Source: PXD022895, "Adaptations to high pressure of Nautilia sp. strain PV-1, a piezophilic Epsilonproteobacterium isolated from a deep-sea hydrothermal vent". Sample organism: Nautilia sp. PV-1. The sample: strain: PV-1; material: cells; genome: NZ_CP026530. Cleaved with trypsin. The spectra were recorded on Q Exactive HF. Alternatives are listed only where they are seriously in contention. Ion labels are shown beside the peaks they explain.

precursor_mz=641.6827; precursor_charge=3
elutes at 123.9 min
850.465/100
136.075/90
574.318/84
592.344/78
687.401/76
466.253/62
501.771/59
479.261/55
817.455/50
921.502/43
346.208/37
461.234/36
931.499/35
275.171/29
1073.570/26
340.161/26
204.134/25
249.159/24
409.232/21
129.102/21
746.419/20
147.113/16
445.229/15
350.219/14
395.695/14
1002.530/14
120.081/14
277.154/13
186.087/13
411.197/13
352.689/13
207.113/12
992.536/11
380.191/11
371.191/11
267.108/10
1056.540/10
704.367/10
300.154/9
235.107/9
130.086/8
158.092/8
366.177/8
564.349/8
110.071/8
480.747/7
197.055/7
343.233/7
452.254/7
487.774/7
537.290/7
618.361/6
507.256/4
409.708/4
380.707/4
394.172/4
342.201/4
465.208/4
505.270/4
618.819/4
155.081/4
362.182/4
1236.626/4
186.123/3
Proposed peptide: no confident match
Precursor neutral mass: 1922.026 Da